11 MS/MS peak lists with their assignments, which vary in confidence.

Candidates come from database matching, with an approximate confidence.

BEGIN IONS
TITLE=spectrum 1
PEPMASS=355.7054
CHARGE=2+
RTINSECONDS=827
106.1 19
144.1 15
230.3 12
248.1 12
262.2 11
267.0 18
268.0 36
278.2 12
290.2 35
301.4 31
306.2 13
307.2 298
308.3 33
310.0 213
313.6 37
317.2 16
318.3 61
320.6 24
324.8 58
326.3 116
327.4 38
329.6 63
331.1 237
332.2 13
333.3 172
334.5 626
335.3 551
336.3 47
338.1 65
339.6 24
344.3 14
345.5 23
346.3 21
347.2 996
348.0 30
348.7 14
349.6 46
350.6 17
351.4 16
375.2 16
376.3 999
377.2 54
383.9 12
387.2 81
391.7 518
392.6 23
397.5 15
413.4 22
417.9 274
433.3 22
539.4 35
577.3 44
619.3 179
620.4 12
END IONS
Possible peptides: no reliable match

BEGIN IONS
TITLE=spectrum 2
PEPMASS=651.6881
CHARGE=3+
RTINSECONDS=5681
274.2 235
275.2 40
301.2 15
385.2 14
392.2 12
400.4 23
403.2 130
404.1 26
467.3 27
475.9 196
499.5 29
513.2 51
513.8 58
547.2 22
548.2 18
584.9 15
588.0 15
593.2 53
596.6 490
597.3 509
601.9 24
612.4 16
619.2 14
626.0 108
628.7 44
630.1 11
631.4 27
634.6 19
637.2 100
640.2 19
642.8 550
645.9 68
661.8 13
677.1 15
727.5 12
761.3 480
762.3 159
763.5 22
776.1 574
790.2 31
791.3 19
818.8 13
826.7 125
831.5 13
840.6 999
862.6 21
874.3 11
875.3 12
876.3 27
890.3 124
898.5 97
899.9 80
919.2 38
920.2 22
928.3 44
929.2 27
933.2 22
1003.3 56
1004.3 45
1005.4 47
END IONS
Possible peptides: no peptide assigned

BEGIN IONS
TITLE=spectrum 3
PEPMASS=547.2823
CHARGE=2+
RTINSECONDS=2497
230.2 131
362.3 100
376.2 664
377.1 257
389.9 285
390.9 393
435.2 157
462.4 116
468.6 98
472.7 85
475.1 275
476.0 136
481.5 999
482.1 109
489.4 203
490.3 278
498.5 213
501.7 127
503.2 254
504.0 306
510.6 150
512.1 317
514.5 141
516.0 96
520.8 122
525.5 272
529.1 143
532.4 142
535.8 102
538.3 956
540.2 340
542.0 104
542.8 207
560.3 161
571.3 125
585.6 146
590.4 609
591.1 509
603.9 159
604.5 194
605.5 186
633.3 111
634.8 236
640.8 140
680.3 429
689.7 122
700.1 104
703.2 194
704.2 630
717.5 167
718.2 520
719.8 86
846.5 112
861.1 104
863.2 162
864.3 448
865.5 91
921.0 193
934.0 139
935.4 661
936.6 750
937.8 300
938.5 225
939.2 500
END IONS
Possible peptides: unidentified

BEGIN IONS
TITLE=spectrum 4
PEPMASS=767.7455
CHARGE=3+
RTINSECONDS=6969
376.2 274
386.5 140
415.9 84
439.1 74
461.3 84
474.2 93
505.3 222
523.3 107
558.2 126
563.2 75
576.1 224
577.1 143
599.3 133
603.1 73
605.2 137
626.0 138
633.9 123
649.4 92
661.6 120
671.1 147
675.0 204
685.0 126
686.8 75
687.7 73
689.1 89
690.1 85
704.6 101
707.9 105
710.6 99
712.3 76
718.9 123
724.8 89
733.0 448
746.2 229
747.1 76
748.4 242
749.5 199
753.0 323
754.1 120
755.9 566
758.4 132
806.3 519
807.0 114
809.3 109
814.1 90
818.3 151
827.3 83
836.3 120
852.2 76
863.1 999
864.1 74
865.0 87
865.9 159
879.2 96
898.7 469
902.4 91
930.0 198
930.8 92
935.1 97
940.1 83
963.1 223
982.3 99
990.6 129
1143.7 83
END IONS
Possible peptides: no reliable match

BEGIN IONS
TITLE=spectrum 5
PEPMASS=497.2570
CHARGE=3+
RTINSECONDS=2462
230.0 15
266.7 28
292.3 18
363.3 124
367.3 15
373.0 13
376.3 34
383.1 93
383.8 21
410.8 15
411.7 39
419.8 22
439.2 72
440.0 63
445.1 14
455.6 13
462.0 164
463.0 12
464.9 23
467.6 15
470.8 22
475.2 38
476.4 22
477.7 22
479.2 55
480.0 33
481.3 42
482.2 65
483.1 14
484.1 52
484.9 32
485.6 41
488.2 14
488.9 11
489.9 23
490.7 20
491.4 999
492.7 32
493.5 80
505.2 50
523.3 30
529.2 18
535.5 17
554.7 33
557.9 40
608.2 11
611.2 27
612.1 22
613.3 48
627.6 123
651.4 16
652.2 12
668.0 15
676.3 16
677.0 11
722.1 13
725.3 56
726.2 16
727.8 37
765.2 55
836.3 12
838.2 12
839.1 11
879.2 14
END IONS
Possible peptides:
1) (+229.16)-HLMNPYGSWR 0.55
Marked peaks: 491.4 = parent-H2O^3+, 363.3 = b(4)^2+, 383.1 = y(6)^2+, 493.5 = b(6)^2+, 725.3 = b(4), 765.2 = y(6), 505.2 = y(4), 411.7 = b(5)^2+, 611.2 = b(3), 726.2 = b(4) M+1

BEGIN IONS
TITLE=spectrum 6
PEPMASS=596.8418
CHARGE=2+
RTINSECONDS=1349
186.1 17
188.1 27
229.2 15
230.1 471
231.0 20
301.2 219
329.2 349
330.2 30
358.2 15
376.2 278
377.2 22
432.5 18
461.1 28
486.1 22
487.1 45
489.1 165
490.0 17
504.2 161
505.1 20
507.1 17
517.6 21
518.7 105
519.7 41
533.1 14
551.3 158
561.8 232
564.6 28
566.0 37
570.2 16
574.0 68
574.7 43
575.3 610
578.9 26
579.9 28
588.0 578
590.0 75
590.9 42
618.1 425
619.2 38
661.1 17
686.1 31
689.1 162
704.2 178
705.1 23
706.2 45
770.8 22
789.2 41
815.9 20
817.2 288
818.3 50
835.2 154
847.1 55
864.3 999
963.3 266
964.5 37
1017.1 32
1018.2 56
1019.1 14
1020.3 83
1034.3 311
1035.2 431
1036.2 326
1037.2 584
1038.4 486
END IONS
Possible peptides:
1) (+42.01)-DAFQSILK(+229.16) 0.55
Marked peaks: 588.0 = parent-H2O^2+, 1035.2 = y(7), 1036.2 = y(7) M+1, 817.2 = b(7), 376.2 = y(1), 704.2 = b(6), 489.1 = y(2), 689.1 = y(4), 504.2 = b(4), 518.7 = y(7)^2+, 574.0 = b(5)-NH3, 818.3 = b(7) M+1, 789.2 = a(7), 686.1 = b(6)-H2O, 705.1 = b(6) M+1, 377.2 = y(1) M+1, 486.1 = b(4)-H2O, 505.1 = b(4) M+1, 490.0 = y(2) M+1

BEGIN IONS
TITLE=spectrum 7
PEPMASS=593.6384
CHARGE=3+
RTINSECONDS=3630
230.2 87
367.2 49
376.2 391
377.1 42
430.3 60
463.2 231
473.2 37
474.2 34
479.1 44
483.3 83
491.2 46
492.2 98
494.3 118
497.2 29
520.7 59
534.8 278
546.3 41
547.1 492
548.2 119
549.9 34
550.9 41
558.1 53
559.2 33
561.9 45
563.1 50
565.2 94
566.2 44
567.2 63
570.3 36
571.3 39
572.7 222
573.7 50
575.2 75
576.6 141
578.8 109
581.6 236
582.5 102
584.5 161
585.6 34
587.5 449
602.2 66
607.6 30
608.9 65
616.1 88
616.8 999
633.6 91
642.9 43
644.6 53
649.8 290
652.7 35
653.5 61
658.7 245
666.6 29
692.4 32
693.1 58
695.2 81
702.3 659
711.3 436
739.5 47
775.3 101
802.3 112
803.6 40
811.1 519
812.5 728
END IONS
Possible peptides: none found

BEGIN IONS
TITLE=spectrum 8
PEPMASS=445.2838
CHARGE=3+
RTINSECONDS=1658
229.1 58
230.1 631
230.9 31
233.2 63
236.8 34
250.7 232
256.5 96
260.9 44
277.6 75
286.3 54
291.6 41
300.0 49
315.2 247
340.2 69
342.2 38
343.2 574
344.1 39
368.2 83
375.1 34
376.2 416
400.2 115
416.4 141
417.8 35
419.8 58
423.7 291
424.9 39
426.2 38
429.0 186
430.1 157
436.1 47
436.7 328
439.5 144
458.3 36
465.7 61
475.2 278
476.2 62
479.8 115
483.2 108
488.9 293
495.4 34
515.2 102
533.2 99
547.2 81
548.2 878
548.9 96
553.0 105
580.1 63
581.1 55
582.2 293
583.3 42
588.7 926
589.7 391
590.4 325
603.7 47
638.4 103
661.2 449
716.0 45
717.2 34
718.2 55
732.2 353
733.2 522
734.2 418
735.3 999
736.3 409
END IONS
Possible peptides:
1) (+229.16)-NRVPYVK(+229.16) 0.85
Marked peaks: 735.3 = y(4), 376.2 = y(1), 736.3 = y(4) M+1, 582.2 = b(3)-NH3, 475.2 = y(2), 250.7 = b(2)^2+, 439.5 = parent-H2O^3+, 479.8 = b(6)^2+, 483.2 = b(2)-NH3, 638.4 = y(3), 368.2 = y(4)^2+, 476.2 = y(2) M+1, 583.3 = b(3)-NH3 M+1, 417.8 = y(5)^2+

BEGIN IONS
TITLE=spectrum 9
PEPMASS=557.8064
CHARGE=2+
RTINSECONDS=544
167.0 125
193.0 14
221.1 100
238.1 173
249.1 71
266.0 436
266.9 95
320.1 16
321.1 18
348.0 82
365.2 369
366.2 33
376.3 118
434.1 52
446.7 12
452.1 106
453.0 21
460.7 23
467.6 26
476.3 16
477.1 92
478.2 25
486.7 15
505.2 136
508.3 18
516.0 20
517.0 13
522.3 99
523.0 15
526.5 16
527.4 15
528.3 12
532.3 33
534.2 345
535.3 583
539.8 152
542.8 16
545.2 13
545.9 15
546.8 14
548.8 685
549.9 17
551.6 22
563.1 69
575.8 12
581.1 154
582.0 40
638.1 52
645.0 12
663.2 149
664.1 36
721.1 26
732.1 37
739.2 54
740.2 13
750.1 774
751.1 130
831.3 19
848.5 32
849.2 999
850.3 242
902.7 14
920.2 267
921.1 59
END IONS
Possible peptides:
1) (+42.01)-ANHSSVTK(+229.16) 0.30
Marked peaks: 750.1 = y(5), 548.8 = parent-H2O^2+, 365.2 = b(3), 663.2 = y(4), 751.1 = y(5) M+1, 376.3 = y(1), 452.1 = b(4), 477.1 = y(2), 348.0 = b(3)-NH3, 739.2 = b(7), 434.1 = b(4)-H2O, 638.1 = b(6), 664.1 = y(4) M+1, 366.2 = b(3) M+1, 721.1 = b(7)-H2O, 478.2 = y(2) M+1, 453.0 = b(4) M+1, 740.2 = b(7) M+1

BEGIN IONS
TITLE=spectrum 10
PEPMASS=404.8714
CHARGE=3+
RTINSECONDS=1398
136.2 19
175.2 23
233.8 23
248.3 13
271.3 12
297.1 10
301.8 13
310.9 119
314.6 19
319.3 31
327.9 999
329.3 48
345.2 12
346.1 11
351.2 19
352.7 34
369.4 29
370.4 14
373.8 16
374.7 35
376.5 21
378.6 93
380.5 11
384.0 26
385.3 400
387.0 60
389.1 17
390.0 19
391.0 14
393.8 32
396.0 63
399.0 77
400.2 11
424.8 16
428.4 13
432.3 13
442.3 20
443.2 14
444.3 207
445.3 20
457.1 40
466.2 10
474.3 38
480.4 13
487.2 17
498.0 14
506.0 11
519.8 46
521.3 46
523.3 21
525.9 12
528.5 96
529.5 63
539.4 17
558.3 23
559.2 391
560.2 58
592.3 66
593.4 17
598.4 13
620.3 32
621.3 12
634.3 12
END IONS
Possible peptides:
1) (+229.16)-VDDYC(+57.02)RR 0.60
Marked peaks: 327.9 = y(4)^2+, 385.3 = y(5)^2+, 559.2 = b(3), 444.3 = b(2), 560.2 = b(3) M+1, 329.3 = b(1), 519.8 = b(6)^2+, 474.3 = y(3)-NH3, 175.2 = y(1), 445.3 = b(2) M+1

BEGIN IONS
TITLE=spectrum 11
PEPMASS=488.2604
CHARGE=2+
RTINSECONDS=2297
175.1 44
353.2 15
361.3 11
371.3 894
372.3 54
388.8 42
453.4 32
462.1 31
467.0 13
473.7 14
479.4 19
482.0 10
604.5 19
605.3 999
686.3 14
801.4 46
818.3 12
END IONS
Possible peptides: no confident match

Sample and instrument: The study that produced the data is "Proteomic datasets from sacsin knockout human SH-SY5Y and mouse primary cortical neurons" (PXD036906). The sample under study is from Mus musculus. enzyme=trypsin. The peptide ions were fragmented by CID. The fragment scans are low resolution (about ±0.5 m/z).